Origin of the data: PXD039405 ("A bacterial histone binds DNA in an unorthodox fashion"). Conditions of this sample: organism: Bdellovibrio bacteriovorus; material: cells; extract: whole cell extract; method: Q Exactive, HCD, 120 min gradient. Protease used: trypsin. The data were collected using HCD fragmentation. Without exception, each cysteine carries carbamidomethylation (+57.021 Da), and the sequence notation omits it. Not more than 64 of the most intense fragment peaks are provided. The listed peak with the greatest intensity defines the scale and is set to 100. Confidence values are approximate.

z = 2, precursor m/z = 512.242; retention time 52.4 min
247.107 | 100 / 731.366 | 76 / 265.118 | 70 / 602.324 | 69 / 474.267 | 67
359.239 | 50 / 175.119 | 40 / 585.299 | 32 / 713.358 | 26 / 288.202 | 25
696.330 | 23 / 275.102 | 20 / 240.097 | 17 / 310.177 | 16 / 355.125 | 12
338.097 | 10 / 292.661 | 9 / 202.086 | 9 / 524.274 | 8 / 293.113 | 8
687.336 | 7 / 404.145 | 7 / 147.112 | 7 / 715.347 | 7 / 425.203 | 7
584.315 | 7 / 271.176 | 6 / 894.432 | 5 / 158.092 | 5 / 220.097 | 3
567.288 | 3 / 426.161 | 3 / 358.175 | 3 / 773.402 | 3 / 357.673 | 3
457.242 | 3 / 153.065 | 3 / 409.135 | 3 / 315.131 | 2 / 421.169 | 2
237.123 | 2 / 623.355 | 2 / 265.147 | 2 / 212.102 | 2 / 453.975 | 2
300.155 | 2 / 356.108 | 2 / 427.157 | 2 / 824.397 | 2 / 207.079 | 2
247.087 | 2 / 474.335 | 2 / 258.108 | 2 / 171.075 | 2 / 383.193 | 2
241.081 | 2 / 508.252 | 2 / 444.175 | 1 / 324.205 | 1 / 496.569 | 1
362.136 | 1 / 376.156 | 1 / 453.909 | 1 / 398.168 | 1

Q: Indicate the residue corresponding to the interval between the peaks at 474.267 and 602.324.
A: It works out to 128.057, which fits glutamine (Q) (residue mass 128.059).

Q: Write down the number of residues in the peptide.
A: 8 residues.

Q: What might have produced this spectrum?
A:
* EYEQDALR - very high, 99%

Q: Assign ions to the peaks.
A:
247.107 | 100 ? / 731.366 | 76 y6 / 265.118 | 70 a2 / 602.324 | 69 y5 / 474.267 | 67 y4
359.239 | 50 y3 / 175.119 | 40 y1 / 585.299 | 32 y5-NH3 / 713.358 | 26 y6-H2O / 288.202 | 25 y2
696.330 | 23 ? / 275.102 | 20 b2-H2O / 240.097 | 17 int(EQ-H2O) / 310.177 | 16 ? / 355.125 | 12 ?
338.097 | 10 ? / 292.661 | 9 y5-H2O^2 / 202.086 | 9 ? / 524.274 | 8 ? / 293.113 | 8 b2
687.336 | 7 ? / 404.145 | 7 b3-H2O / 147.112 | 7 ? / 715.347 | 7 ? / 425.203 | 7 ?
584.315 | 7 y5-H2O / 271.176 | 6 y2-NH3 / 894.432 | 5 y7 / 158.092 | 5 y1-NH3 / 220.097 | 3 ?
567.288 | 3 ? / 426.161 | 3 ? / 358.175 | 3 ? / 773.402 | 3 ? / 357.673 | 3 y6-NH3^2
457.242 | 3 y4-NH3 / 153.065 | 3 ? / 409.135 | 3 ? / 315.131 | 2 int(QDA) / 421.169 | 2 int(YEQ)
237.123 | 2 ? / 623.355 | 2 ? / 265.147 | 2 ? / 212.102 | 2 ? / 453.975 | 2 ?
300.155 | 2 int(DAL) / 356.108 | 2 ? / 427.157 | 2 ? / 824.397 | 2 ? / 207.079 | 2 ?
247.087 | 2 ? / 474.335 | 2 ? / 258.108 | 2 int(EQ) / 171.075 | 2 ? / 383.193 | 2 ?
241.081 | 2 ? / 508.252 | 2 ? / 444.175 | 1 int(EQDA) / 324.205 | 1 ? / 496.569 | 1 ?
362.136 | 1 ? / 376.156 | 1 ? / 453.909 | 1 ? / 398.168 | 1 ?

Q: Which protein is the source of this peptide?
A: Serine aminopeptidase S33 domain-containing protein (AZI86_02790, A0A150WND8, Bdellovibrio bacteriovorus), residues 182 to 189 (shared; other genes: 1).

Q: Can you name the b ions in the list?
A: b2.

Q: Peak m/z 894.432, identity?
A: The identity of the m/z 894.432 peak is y7: the last 7 residues (YEQDALR), charge 1+.

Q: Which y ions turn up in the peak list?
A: y1, y2, y3, y4, y5, y6 and y7.